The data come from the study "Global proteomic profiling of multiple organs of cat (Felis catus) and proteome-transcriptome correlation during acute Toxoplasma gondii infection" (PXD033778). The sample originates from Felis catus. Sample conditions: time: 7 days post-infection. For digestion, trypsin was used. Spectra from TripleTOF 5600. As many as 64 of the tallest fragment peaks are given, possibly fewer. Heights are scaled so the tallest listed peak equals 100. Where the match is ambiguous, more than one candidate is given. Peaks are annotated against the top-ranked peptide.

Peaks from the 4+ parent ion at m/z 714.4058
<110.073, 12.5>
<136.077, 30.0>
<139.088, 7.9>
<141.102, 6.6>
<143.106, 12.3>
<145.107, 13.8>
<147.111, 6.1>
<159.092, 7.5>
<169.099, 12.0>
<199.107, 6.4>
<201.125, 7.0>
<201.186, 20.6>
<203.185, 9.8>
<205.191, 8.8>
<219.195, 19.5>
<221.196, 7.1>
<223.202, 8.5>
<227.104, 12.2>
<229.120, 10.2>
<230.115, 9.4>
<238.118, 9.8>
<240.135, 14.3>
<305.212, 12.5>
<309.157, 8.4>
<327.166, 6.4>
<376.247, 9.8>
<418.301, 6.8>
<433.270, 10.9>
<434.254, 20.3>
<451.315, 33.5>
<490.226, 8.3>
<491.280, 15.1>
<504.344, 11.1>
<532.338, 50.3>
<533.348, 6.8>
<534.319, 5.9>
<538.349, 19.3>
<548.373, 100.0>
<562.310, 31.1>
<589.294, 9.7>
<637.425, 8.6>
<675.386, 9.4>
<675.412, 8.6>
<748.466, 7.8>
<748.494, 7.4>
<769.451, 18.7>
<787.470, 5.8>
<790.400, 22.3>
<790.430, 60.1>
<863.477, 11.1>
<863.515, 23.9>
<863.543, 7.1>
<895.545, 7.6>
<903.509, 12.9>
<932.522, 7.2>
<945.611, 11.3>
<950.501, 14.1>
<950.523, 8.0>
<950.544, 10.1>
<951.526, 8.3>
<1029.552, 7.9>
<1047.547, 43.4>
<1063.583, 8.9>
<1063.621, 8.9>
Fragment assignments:
* 451.315 = y1
* 548.373 = y2
* 748.494 = y4
* 895.545 = y5
* 434.254 = b1
* 491.280 = b2
* 562.310 = b3
* 675.386 = b4
* 790.430 = b5
* 903.509 = b6
* 1047.547 = b8
* 1029.552 = b8-H2O
* 534.319 = a3
* 305.212 = tag ion
Match: (+304.21)-EGALDLSGLGAIDTTQLFSLPK(+304.21)
Conf.: 99%
Not ruled out: nothing close
Intensity explained: 38% | Bond coverage: 11 of 21 | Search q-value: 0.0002 | Taxon: Felis catus | Neutral mass: 2853.594 Da | Stretches of unproven order: S7-G8, L9-L17, S19-L20